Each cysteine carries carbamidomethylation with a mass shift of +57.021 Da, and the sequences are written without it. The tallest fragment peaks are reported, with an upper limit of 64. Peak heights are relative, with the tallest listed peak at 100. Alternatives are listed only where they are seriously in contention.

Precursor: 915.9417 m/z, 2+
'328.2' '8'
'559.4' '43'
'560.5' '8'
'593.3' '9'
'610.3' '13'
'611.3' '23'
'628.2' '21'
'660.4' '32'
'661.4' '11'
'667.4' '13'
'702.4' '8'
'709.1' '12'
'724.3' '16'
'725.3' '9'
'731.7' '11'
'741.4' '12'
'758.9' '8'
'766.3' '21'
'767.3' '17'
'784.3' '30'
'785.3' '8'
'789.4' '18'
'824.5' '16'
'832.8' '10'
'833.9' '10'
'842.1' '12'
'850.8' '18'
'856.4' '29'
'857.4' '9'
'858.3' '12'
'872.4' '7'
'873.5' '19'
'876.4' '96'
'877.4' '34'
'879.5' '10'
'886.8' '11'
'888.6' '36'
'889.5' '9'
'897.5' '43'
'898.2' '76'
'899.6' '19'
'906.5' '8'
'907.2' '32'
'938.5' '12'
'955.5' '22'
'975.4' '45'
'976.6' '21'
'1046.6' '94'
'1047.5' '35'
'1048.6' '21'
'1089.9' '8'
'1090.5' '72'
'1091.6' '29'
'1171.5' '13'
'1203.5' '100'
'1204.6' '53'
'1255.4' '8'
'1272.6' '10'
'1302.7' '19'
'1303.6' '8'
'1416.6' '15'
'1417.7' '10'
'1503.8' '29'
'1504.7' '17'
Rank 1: MPVSNVIDVSETPEGEK 99%
Mods: none; Elemental formula: C77H127N19O30S; Calculated mass: 1829.8717 Da; Explained intensity: 62%; Species: Saccharomyces cerevisiae
Ion assignments:
y5 559.4
y6 660.4
y7 789.4
y8 876.4
y9 975.4
y10 1090.5
y11 1203.5
y12 1302.7
y13 1416.6
y13++ 709.1
y14 1503.8
b3 328.2
b6 628.2
b7 741.4
b8 856.4
b9 955.5
b11 1171.5
b12 1272.6
y8-H2O 858.3
y11-H2O++ 593.3
b6-H2O 610.3
b6-NH3 611.3
b7-NH3 724.3
b9-NH3 938.5
b12-NH3 1255.4
parent-H2O++ 907.2
y5 iso1 560.5
y6 iso1 661.4
b7-NH3 iso1 725.3
b8 iso1 857.4
y8 iso1 877.4
y9 iso1 976.6
y10 iso1 1091.6
y11 iso1 1204.6
y12 iso1 1303.6
y13 iso1 1417.7
y14 iso1 1504.7

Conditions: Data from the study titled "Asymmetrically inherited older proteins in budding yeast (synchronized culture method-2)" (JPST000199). Sample source (organism): Saccharomyces cerevisiae. Sample conditions: run type: fraction series; material: daughter cells; time: one synchronized cell cycle from virgin G1 cells; fraction: 2. Cleaved with trypsin. Instrument used: LTQ Orbitrap. Expect fragment mass errors of up to 0.5 m/z.